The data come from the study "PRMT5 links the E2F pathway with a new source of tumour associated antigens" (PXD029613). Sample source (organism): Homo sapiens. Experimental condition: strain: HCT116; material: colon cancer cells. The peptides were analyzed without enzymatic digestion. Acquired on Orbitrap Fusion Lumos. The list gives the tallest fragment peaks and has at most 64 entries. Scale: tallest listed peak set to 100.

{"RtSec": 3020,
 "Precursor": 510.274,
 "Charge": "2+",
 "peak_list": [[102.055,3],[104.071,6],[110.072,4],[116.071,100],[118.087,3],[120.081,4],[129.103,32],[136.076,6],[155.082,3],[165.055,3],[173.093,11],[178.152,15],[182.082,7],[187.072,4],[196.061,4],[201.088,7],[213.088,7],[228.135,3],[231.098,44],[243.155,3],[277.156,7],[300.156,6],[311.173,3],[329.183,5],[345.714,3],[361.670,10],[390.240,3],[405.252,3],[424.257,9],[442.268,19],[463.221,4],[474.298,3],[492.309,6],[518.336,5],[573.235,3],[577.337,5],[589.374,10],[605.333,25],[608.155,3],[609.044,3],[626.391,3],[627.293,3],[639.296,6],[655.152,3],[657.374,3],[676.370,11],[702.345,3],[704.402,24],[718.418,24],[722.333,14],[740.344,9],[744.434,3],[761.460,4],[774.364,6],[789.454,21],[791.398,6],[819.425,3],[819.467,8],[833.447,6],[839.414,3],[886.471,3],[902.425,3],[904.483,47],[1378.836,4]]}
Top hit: AEKLYLADP
Chance of being right: 99%
PTMs: none
Elemental formula: C47H74N10O15
Explained intensity: 62%
Backbone bonds with an ion: 7 of 8
Neutral mass: 1018.533 Da
Labelled peaks:
m/z 116.071: y1
m/z 904.483: b8
m/z 231.098: y2
m/z 605.333: b5
m/z 718.418: b6
m/z 789.454: b7
m/z 442.268: b4
m/z 173.093: a2
m/z 424.257: b4-H2O
m/z 819.467: y7
m/z 201.088: b2
m/z 213.088: y2-H2O
m/z 277.156: internal LY
m/z 300.156: internal LAD
m/z 136.076: Y immonium
m/z 329.183: b3
m/z 577.337: a5
m/z 518.336: internal KLYL
m/z 463.221: internal YLAD
m/z 761.460: a7
m/z 187.072: internal AD
m/z 390.240: internal LYL
m/z 102.055: E immonium
m/z 311.173: b3-H2O
m/z 886.471: b8-H2O
m/z 405.252: internal KLY